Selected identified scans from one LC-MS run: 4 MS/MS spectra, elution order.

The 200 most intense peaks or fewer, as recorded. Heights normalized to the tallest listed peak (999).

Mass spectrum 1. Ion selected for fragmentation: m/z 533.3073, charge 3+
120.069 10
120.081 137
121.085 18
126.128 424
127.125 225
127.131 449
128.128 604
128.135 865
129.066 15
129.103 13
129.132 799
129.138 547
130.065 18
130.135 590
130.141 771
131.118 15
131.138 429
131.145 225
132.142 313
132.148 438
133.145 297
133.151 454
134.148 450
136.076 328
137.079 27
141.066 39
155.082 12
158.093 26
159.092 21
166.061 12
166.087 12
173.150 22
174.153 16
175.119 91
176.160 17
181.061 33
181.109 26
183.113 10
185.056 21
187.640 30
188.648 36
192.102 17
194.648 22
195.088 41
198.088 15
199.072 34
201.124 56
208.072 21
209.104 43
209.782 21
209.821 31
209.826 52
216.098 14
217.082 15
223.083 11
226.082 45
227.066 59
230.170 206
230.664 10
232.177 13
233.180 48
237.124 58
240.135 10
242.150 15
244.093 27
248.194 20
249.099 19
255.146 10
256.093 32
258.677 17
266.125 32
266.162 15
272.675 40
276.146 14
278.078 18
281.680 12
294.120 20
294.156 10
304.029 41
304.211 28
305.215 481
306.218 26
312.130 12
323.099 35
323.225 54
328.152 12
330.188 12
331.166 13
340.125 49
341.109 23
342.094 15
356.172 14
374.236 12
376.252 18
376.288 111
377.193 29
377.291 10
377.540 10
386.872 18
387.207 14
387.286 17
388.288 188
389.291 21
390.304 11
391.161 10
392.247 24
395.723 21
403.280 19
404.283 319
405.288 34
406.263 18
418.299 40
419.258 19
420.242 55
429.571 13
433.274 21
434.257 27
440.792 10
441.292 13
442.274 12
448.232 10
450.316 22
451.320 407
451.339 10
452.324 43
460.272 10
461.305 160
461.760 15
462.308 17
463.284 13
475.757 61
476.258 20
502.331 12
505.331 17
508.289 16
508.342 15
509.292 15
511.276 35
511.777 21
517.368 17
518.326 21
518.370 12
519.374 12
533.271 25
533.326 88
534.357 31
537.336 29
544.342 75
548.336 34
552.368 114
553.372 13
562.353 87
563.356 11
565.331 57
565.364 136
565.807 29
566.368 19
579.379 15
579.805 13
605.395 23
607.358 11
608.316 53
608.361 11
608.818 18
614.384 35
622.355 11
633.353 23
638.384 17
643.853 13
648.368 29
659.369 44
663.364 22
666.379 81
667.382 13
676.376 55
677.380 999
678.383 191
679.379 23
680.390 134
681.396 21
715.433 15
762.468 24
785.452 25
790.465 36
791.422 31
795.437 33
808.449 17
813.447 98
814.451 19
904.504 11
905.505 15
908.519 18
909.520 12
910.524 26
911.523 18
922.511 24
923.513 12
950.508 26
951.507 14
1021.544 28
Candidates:
#1 [+304.2071]-VGTDIQDNK[+304.2071] [99%]
Matched intensity: 71% | Bonds covered: 8 of 8
Peak annotations:
677.38  b(4)
128.14  reporter ion
129.13  reporter ion
130.14  reporter ion
128.13  reporter ion
130.14  reporter ion
129.14  reporter ion
305.22  cleaved tag
133.15  reporter ion
134.15  reporter ion
127.13  reporter ion
132.15  reporter ion
131.14  reporter ion
126.13  reporter ion
451.32  y(1)
404.28  b(1)
132.14  reporter ion
133.15  reporter ion
127.13  reporter ion
131.15  reporter ion
678.38  b(4) 13C
461.31  b(2)
565.36  y(2)
680.39  y(3)
376.29  a(1)
562.35  b(3)
544.34  b(3)-H2O
659.37  b(4)-H2O
452.32  y(1) 13C
790.47  b(5)
405.29  b(1) 13C
548.34  y(2)-NH3
791.42  y(4)-NH3
306.22  cleaved tag 13C
762.47  a(5)
663.36  y(3)-NH3
395.72  y(4)-H2O++
681.40  y(3) 13C
566.37  y(2) 13C
808.45  y(4)
462.31  b(2) 13C
563.36  b(3) 13C
904.50  y(5)-NH3
377.29  a(1) 13C

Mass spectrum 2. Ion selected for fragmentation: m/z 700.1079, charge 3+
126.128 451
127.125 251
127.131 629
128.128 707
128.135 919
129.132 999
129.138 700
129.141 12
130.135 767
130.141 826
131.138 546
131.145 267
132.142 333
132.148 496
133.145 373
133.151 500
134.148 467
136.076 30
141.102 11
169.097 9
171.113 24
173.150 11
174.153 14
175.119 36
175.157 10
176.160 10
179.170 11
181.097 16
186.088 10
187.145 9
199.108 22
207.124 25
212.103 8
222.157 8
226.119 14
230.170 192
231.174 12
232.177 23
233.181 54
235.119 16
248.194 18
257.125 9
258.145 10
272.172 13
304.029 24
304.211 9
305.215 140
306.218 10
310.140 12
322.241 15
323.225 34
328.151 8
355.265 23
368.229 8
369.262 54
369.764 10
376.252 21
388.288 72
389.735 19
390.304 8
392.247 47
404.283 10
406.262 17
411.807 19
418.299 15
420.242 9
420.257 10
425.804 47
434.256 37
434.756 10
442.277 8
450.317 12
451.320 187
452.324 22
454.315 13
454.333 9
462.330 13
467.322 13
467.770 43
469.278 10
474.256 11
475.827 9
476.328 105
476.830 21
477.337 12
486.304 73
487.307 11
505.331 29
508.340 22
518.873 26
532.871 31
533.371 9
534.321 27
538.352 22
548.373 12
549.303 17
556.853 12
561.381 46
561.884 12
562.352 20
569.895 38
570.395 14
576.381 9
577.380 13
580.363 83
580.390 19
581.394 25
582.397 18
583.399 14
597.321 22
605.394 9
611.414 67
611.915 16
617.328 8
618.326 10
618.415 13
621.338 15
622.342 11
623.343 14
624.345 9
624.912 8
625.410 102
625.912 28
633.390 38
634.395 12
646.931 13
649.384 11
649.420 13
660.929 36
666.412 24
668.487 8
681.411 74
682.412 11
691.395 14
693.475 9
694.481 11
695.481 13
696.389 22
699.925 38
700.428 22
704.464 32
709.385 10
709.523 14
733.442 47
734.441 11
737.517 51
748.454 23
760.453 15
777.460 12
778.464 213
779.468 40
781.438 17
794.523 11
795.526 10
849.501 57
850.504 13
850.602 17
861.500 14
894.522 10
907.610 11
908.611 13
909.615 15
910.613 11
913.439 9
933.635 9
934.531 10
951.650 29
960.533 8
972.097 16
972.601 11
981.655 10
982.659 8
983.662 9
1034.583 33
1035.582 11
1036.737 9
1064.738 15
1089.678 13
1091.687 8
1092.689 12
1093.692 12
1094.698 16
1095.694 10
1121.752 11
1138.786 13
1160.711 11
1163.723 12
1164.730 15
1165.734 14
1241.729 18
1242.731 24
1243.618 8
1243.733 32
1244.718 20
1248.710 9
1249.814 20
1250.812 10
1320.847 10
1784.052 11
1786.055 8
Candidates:
#1 [+304.2071]-K[+304.2071]ITIGQAPTEK[+304.2071] [99%]
Matched intensity: 81% | Bonds covered: 10 of 10
Peak annotations:
129.13  reporter ion
128.14  reporter ion
130.14  reporter ion
130.14  reporter ion
128.13  reporter ion
129.14  reporter ion
127.13  reporter ion
131.14  reporter ion
133.15  reporter ion
132.15  reporter ion
134.15  reporter ion
126.13  reporter ion
133.15  reporter ion
132.14  reporter ion
131.15  reporter ion
127.13  reporter ion
778.46  y(4)
451.32  y(1)
305.22  cleaved tag
476.33  b(3)++
625.41  b(6)++
580.36  y(2)
681.41  y(3)
849.50  y(5)
369.26  b(1)++
737.52  b(1)
425.80  b(2)++
561.38  b(5)++
779.47  y(4) 13C
660.93  b(7)++
1034.58  y(7)
532.87  b(4)++
951.65  b(3)
625.91  b(6)++ 13C
452.32  y(1) 13C
476.83  b(3)++ 13C
1249.81  b(6)
562.35  y(2)-H2O
389.74  y(4)++
850.60  b(2)
1064.74  b(4)
760.45  y(4)-H2O
709.52  a(1)
850.50  y(5) 13C
467.32  b(3)-H2O++
310.14  int(PTE-H2O)
129.14  reporter ion
561.88  b(5)++ 13C
1121.75  b(5)
1035.58  y(7) 13C
682.41  y(3) 13C
1320.85  b(7)
1250.81  b(6) 13C
369.76  b(1)++ 13C
306.22  cleaved tag 13C
257.13  int(GQA)
1036.74  a(4)
533.37  b(4)++ 13C
933.64  b(3)-H2O
1248.71  y(9)
328.15  int(PTE)
960.53  y(6)-NH3

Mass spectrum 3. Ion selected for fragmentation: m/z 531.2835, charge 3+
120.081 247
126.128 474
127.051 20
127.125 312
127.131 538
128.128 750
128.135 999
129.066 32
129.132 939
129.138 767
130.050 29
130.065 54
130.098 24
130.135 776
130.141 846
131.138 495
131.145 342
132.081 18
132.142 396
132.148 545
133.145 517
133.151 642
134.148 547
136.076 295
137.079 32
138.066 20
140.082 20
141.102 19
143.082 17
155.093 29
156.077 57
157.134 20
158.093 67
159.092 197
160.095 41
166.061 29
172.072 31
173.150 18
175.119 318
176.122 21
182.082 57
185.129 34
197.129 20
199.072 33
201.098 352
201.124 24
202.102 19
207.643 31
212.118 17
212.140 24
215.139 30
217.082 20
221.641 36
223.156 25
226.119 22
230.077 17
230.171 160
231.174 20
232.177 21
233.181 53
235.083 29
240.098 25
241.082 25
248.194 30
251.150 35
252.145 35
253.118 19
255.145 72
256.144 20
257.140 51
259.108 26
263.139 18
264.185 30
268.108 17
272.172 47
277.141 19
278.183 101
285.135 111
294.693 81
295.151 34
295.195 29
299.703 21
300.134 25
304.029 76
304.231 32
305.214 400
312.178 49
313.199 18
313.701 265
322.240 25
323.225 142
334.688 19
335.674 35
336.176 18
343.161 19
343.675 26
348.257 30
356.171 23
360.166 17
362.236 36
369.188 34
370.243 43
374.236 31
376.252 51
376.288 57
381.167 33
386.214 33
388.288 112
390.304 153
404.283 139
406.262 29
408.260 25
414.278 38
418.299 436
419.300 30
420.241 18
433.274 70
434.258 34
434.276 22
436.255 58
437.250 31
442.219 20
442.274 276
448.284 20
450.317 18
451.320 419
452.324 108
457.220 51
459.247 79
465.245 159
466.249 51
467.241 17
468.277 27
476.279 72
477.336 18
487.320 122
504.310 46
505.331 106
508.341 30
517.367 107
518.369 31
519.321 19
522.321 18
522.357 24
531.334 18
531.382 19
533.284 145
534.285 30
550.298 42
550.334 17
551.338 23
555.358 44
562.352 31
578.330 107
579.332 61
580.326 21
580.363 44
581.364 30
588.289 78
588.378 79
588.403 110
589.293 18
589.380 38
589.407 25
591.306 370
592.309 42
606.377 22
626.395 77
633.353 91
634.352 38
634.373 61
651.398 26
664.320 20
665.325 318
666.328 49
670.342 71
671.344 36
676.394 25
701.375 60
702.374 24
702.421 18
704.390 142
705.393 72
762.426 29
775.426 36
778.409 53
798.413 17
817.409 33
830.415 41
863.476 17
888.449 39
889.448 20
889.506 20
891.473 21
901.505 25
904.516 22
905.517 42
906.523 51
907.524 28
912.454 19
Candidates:
#1 [+304.2071]-GNDIAFHFNPR [99%]
Matched intensity: 59% | Bonds covered: 10 of 10
Peak annotations:
128.14  reporter ion
129.13  reporter ion
130.14  reporter ion
130.14  reporter ion
129.14  reporter ion
128.13  reporter ion
133.15  reporter ion
134.15  reporter ion
132.15  reporter ion
127.13  reporter ion
133.15  reporter ion
131.14  reporter ion
126.13  reporter ion
305.21  cleaved tag
132.14  reporter ion
591.31  b(3)
131.15  reporter ion
175.12  y(1)
127.13  reporter ion
120.08  imm F
533.28  y(4)
704.39  b(4)
255.15  y(2)-NH3
705.39  b(4) 13C
476.28  b(2)
670.34  y(5)
158.09  y(1)-NH3
272.17  y(2)
592.31  b(3) 13C
888.45  y(7)
775.43  b(5)
362.24  b(1)
671.34  y(5) 13C
335.67  y(5)++
369.19  y(3)-NH3
386.21  y(3)
817.41  y(6)
534.29  y(4) 13C
676.39  a(4)
356.17  int(AFH)
176.12  y(1) 13C
889.45  y(7) 13C
448.28  a(2)
343.16  int(NDI)
336.18  y(5)++ 13C

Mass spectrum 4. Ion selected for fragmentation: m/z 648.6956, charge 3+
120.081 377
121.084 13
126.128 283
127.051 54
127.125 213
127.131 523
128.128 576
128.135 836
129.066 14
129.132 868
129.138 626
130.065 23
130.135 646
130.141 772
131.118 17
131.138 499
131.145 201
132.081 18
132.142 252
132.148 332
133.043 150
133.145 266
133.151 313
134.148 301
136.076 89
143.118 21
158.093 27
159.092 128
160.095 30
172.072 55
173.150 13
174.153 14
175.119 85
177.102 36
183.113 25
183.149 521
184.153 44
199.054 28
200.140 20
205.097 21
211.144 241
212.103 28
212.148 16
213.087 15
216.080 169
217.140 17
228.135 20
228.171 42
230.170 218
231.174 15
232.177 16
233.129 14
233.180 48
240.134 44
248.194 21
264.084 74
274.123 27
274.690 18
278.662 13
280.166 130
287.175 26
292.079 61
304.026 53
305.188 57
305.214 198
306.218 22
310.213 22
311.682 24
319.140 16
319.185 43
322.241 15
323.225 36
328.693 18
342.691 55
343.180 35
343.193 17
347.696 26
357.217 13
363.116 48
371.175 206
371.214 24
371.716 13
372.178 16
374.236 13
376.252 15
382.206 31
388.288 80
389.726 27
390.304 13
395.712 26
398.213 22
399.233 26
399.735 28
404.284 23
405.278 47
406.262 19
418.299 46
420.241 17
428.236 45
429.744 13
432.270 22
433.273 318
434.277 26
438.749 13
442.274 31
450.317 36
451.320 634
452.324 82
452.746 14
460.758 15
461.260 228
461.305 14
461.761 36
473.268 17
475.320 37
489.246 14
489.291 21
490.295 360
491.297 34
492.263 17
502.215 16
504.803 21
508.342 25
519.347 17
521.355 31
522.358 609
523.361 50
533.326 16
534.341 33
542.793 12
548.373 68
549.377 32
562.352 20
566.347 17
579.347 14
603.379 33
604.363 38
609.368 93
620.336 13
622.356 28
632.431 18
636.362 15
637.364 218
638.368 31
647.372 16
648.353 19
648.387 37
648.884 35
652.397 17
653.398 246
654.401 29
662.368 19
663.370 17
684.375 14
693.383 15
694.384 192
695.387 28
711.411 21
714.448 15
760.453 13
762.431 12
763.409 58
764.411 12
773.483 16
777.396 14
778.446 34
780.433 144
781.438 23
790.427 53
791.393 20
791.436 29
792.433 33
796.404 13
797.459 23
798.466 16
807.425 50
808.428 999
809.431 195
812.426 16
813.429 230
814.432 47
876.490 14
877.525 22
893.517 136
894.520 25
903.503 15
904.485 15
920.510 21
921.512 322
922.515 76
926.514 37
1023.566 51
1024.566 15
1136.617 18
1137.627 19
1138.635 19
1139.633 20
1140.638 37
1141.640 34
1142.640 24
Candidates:
#1 [+304.2071]-QGFGNLPIC[+57.0215]MAK[+304.2071] [99%]
Matched intensity: 79% | Bonds covered: 11 of 11
Peak annotations:
808.43  b(5)
129.13  reporter ion
128.14  reporter ion
130.14  reporter ion
130.14  reporter ion
451.32  y(1)
129.14  reporter ion
522.36  y(2)
128.13  reporter ion
127.13  reporter ion
183.15  int(LP-CO)
131.14  reporter ion
120.08  imm F
490.30  b(2)
132.15  reporter ion
921.51  b(6)
433.27  b(1)
133.15  reporter ion
134.15  reporter ion
126.13  reporter ion
133.15  reporter ion
132.14  reporter ion
653.40  y(3)
211.14  int(LP)
813.43  y(4)
637.36  b(3)
127.13  reporter ion
371.18  int(PIC[+57.0215])
131.15  reporter ion
305.21  cleaved tag
809.43  b(5) 13C
694.38  b(4)
133.04  imm C(cam)
780.43  a(5)
893.52  a(6)
609.37  a(3)
452.32  y(1) 13C
922.52  b(6) 13C
264.08  int(C[+57.0215]M-CO)
292.08  int(C[+57.0215]M)
172.07  int(GN)
1023.57  y(6)
523.36  y(2) 13C
363.12  int(C[+57.0215]MA)
814.43  y(4) 13C
405.28  a(1)
184.15  int(LP-CO) 13C
926.51  y(5)
177.10  int(GF-CO)
491.30  b(2) 13C
382.21  int(GNLP)
638.37  b(3) 13C
654.40  y(3) 13C
695.39  b(4) 13C
274.12  int(IC[+57.0215])
434.28  b(1) 13C
894.52  a(6) 13C
781.44  a(5) 13C
306.22  cleaved tag 13C
205.10  int(GF)
228.14  int(NL)
200.14  int(NL-CO)
473.27  b(2)-NH3
319.14  int(FGN)
212.15  int(LP) 13C
502.22  int(PIC[+57.0215]M)
372.18  int(PIC[+57.0215]) 13C
1024.57  y(6) 13C
904.49  b(6)-NH3
903.50  b(6)-H2O
620.34  b(3)-NH3
121.08  imm F 13C
796.40  y(4)-NH3

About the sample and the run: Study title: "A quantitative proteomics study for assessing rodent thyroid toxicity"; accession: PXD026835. The sample material stems from Rattus norvegicus. Tissue lysed in RIPA buffer with inhibitors; SP3 digestion with trypsin; TMTpro 16-plex labelling; two fractions; nano-LC (UltiMate 3000, NanoMate ESI) on Q Exactive HF, top-15 data-dependent acquisition. Conditions of this sample: strain: Wistar (RjHan:WI), male; material: liver; fraction: 1. Enzyme used for proteolysis: trypsin. Acquired on Q Exactive HF with HCD.